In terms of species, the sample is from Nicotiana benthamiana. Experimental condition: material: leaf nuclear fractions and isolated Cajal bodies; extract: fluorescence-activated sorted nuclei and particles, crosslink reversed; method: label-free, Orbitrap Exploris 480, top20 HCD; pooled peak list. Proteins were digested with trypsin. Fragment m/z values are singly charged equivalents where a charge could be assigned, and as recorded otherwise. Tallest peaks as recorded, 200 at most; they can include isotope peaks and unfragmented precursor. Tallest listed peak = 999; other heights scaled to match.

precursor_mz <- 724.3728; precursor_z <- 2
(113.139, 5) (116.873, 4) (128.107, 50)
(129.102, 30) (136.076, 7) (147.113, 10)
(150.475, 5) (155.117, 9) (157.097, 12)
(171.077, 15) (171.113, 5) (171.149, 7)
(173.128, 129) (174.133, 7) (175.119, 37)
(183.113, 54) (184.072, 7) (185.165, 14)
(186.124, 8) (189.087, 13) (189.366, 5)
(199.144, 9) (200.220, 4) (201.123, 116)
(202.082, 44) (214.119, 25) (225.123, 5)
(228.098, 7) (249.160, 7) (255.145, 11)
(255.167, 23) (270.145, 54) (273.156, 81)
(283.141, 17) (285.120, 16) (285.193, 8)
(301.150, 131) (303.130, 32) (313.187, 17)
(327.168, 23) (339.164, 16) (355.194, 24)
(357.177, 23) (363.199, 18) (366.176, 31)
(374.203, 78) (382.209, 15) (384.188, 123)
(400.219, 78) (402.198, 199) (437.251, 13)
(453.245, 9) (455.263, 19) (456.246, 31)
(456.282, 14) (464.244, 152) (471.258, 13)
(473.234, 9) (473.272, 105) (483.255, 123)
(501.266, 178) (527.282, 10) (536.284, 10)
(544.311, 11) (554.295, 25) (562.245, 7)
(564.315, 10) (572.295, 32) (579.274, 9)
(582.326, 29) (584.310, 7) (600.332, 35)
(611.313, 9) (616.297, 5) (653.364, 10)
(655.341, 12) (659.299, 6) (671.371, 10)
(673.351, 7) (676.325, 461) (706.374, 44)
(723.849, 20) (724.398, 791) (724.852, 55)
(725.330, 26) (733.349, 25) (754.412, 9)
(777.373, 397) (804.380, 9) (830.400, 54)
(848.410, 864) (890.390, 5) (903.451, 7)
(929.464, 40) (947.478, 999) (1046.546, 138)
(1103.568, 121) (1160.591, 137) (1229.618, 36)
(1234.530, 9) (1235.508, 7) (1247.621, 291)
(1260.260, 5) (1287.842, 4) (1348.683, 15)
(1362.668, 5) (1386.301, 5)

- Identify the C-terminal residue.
  Arginine, R.

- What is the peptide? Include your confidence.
  1. VTSGGVVATPDTTSR - very strong

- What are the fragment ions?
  [(947.478, "y9"), (848.410, "y8"), (676.325, "y6"), (777.373, "y7"), (1247.621, "y13"), (402.198, "b5"), (501.266, "b6"), (464.244, "y4"), (1046.546, "y10"), (1160.591, "y12"), (301.150, "internal SGGV"), (173.128, "a2"), (384.188, "b5-18"), (483.255, "b6-18"), (1103.568, "y11"), (201.123, "b2"), (473.272, "a6"), (374.203, "a5"), (183.113, "b2-18"), (830.400, "y8-18"), (270.145, "b3-18"), (202.082, "internal SGG"), (929.464, "y9-18"), (175.119, "y1"), (1229.618, "y13-18"), (600.332, "b7"), (303.130, "internal TSGG"), (129.102, "internal GV-28"), (582.326, "b7-18"), (214.119, "internal GGV"), (327.168, "b4-18"), (363.199, "y3"), (313.187, "internal GGVV"), (171.077, "internal TS-18"), (189.087, "internal TS"), (157.097, "internal GV"), (671.371, "b8"), (653.364, "b8-18"), (199.144, "internal VV"), (754.412, "b9-18"), (579.274, "y5"), (184.072, "internal SGG-18"), (562.245, "y5-17"), (171.149, "internal VV-28"), (174.133, "a2 iso1"), (659.299, "y6-17"), (171.113, "internal VA")]

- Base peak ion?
  That peak, m/z 947.478, is y9: the last 9 residues (VATPDTTSR), charge 1+.

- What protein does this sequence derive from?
  Nuclear pore complex protein Nup136a (NbNup136a, W6JLE5), residues 196 to 210.